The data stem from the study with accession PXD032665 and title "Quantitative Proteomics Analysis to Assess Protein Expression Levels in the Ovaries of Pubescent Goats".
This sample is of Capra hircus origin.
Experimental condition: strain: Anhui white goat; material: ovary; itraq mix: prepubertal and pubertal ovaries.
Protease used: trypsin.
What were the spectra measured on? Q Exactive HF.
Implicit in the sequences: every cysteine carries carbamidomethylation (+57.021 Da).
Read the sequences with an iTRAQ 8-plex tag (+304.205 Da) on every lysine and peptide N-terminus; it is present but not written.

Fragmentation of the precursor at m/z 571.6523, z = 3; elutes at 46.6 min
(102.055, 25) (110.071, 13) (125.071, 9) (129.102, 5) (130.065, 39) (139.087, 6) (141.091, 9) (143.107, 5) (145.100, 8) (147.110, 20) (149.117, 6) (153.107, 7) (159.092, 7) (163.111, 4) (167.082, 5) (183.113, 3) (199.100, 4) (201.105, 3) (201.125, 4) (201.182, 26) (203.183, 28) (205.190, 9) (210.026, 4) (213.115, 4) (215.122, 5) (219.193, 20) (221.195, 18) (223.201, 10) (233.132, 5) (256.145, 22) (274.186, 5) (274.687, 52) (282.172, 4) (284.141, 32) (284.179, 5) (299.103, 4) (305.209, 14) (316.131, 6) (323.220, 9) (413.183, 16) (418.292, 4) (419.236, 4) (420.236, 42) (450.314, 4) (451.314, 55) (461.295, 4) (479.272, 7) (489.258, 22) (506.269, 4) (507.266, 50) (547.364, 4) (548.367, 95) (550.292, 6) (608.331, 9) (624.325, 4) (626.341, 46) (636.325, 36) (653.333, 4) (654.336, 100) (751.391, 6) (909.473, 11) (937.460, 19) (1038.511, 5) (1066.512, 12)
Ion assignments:
mz,ion
451.314,y(1) +K
548.367,y(2) +P
274.687,y(2)++
420.236,b(1) +D
507.266,b(2) +S
654.336,b(3) +F
751.391,b(4) +P
937.460,b(5) +W
1066.512,b(6) +E
489.258,b(2)-H2O
636.325,b(3)-H2O
479.272,a(2)
626.341,a(3)
909.473,a(5)
1038.511,a(6)
102.055,Imm-E
159.092,Imm-W
305.209,tag ion
Top hit: DSFPWEVPK
Estimated confidence: 0.99
Calculated mass: 1711.9395 Da
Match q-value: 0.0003
From protein: S-adenosylmethionine synthase (MAT2A, A0A8C2P6P0)
Residues: 383-391
Precursor neutral mass: 1711.935 Da